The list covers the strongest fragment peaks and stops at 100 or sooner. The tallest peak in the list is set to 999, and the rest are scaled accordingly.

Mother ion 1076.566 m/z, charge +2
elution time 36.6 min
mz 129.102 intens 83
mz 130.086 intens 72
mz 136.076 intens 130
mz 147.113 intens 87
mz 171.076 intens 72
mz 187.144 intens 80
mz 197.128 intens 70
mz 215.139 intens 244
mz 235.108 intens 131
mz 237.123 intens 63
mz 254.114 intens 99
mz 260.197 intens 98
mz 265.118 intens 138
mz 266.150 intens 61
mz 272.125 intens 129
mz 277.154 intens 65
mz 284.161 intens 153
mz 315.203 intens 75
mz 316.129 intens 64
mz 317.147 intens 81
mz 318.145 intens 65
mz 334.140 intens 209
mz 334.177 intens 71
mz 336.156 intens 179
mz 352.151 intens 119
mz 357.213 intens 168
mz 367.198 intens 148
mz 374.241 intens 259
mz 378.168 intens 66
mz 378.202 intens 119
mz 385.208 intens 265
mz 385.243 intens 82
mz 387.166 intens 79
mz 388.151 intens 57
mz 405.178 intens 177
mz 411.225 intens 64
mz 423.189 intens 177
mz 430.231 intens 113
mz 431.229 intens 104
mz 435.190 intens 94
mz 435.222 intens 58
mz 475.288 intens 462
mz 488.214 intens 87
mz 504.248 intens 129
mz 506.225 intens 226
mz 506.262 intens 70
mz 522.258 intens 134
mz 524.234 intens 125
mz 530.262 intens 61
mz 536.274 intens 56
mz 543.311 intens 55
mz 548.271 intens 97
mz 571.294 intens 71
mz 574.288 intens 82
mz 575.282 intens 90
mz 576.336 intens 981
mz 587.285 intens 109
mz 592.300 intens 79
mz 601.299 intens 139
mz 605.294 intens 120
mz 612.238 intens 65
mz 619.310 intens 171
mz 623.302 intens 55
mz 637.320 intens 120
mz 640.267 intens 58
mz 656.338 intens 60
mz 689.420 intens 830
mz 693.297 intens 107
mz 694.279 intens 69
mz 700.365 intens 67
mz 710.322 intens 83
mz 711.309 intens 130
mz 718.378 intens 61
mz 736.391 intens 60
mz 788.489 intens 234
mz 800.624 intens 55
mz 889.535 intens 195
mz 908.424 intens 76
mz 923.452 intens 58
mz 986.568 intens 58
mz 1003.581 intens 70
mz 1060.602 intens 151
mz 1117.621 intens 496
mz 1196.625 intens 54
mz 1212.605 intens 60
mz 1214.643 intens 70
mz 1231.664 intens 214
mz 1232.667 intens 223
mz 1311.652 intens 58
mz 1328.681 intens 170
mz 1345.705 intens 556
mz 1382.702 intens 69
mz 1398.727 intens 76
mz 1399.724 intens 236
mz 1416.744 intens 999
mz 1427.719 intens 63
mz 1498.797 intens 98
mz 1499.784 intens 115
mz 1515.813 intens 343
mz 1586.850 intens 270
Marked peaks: y1 +K (147.113), y2 +L (260.197), y3 +N (374.241), y4 +T (475.288), y5 +T (576.336), y6 +I (689.420), y7 +V (788.489), y8 +T (889.535), y9 +N (1003.581), y10 +G (1060.602), y11 +G (1117.621), y12 +N (1231.664), y13 +N (1345.705), y14 +A (1416.744), y15 +V (1515.813), y16 +A (1586.850), b2 +LT (215.139), b6 (637.320), b7 +V (736.391), y1-H2O (129.102), y1-NH3 (130.086), y3-NH3 (357.213), y12-NH3 (1214.643), y13-NH3 (1328.681), y14-H2O (1398.727), y14-NH3 (1399.724), y14-NH3²⁺ (700.365), y15-NH3 (1498.797), b2-H2O (197.128), b3-H2O (284.161), b4-H2O (385.208), b5-H2O (548.271), b6-H2O (619.310), b7-H2O (718.378), a2 (187.144), internal YA (235.108), internal TY-CO (237.123), internal TY (265.118), internal TTN (317.147), internal TYA-H2O (318.145), internal STY-H2O (334.140), internal YAV (334.177), internal TYA (336.156), internal STY (352.151), internal STYA (423.189), internal ITTN (430.231), internal TYAV (435.222), Y immonium (136.076), y12 M+1 (1232.667)
Best match: LTSTYAVANNGGNTVITTNLK
Confidence: 0.99
Modified residues: none | Elemental formula: C92H154N26O33 | Calculated mass: 2151.1172 Da | Backbone bonds with an ion: 17 of 20 | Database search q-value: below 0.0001 | Stretches of unproven order: L1-T2, S3-Y5

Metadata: The specimen is from Prevotella intermedia ATCC 25611 = DSM 20706. Cells lysed and fractionated; SDS-PAGE into 12 gel segments, in-gel trypsin digestion; Dionex UHPLC with Orbitrap Fusion Lumos, FAIMS, HCD/CID/ETD/EThcD. Sample details: strain: ATCC 25611. Protein cleavage by trypsin. Mass spectrometer used: Orbitrap Fusion Lumos.